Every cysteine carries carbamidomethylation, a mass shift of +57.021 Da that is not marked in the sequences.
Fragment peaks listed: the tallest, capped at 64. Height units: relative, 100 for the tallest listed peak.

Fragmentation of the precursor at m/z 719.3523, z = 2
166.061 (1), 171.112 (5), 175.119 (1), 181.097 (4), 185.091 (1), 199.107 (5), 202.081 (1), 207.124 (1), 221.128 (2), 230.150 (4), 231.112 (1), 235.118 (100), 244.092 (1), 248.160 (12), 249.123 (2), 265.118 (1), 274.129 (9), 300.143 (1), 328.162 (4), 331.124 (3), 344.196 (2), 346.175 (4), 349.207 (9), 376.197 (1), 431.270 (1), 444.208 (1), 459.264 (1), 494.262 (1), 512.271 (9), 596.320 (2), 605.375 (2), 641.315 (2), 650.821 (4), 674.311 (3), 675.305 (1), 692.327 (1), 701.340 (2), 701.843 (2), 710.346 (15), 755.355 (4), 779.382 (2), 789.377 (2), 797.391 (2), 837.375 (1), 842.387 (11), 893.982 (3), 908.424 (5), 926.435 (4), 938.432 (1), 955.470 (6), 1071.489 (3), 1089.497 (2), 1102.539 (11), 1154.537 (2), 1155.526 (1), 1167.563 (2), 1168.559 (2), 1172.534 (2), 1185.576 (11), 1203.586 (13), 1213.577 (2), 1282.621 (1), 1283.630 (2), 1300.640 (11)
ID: HPTFLSNEYTTK
Match confidence: 0.99
Also possible: none in contention
Precursor error: -2.5 ppm; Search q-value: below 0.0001; Protein: Pyruvate carboxylase (pyc, Q5LU87); Position in protein: 438-449; Observed mass: 1436.690 Da
Peak labels: 248.160 [y(2) +TK]; 349.207 [y(3) +T]; 512.271 [y(4) +Y]; 641.315 [y(5) +E]; 755.355 [y(6) +N]; 842.387 [y(7) +S]; 955.470 [y(8) +L]; 1102.539 [y(9) +F]; 1203.586 [y(10) +T]; 1300.640 [y(11) +P]; 650.821 [y(11)^2+]; 235.118 [b(2) +HP]; 596.320 [b(5) +TFL]; 797.391 [b(7) +SN]; 926.435 [b(8) +E]; 1089.497 [b(9) +Y]; 230.150 [y(2)-H2O]; 494.262 [y(4)-H2O]; 1185.576 [y(10)-H2O]; 1282.621 [y(11)-H2O]; 779.382 [b(7)-H2O]; 908.424 [b(8)-H2O]; 1071.489 [b(9)-H2O]; 1172.534 [b(10)-H2O]; 207.124 [a(2)]; 710.346 [precursor-H2O^2+]; 171.112 [int. PT-CO]; 181.097 [int. PT-H2O]; 199.107 [int. PT]; 202.081 [int. SN]; 221.128 [int. TF-CO]; 231.112 [int. TF-H2O]; 244.092 [int. NE]; 249.123 [int. TF]; 265.118 [int. YT]; 331.124 [int. SNE]; 346.175 [int. PTF]; 444.208 [int. LSNE]; 1283.630 [y(11)-H2O iso1]

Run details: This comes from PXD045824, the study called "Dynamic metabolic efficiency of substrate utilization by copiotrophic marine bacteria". The study's record names Alteromonas macleodii and Ruegeria pomeroyi DSS-3. Recorded for this sample: strain: DSS-3; material: cells; medium: acetate. The digest was prepared with trypsin. The peptides were measured on Orbitrap Fusion.